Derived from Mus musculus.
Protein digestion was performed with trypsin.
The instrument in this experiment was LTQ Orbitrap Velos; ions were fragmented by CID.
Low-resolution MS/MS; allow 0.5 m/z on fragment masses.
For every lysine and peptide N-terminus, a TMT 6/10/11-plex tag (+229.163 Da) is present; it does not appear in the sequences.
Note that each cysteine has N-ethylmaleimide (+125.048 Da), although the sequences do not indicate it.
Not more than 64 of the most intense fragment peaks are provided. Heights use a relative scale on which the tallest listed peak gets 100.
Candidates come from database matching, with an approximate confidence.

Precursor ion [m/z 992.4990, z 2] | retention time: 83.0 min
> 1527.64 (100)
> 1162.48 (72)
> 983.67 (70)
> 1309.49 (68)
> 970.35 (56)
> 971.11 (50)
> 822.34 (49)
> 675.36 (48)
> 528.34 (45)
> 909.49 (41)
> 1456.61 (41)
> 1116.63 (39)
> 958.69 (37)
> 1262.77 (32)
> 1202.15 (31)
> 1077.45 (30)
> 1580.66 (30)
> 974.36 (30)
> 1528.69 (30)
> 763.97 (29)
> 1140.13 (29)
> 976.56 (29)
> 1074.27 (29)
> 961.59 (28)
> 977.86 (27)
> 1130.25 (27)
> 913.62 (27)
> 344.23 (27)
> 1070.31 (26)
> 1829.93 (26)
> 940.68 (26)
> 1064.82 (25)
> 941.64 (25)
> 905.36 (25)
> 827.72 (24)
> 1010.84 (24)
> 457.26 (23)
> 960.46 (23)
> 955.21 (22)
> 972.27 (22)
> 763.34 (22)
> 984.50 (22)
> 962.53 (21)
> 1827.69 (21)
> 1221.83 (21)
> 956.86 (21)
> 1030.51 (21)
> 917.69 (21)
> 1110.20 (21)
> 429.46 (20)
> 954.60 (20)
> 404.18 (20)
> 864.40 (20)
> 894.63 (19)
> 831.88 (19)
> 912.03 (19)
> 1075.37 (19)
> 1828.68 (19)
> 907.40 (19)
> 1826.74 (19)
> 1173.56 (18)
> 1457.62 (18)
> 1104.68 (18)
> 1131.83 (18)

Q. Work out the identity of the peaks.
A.
| m/z | ion |
|---|---|
| 344.23 | b1 |
| 404.18 | y4 |
| 457.26 | b2 |
| 528.34 | b3 |
| 675.36 | b4 |
| 822.34 | b5 |
| 909.49 | b6 |
| 974.36 | y8 |
| 983.67 | p-H2O++ |
| 1162.48 | y10 |
| 1309.49 | y11 |
| 1456.61 | y12 |
| 1457.62 | y12 isotope |
| 1527.64 | y13 |
| 1528.69 | y13 isotope |
| 1580.66 | b11 |

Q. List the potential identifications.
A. NIAFFSTNCVEGTAR
Estimated probability: 0.99

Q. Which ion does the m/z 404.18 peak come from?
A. The peak at m/z 404.18 is y4: the last 4 residues (GTAR), charge 1+.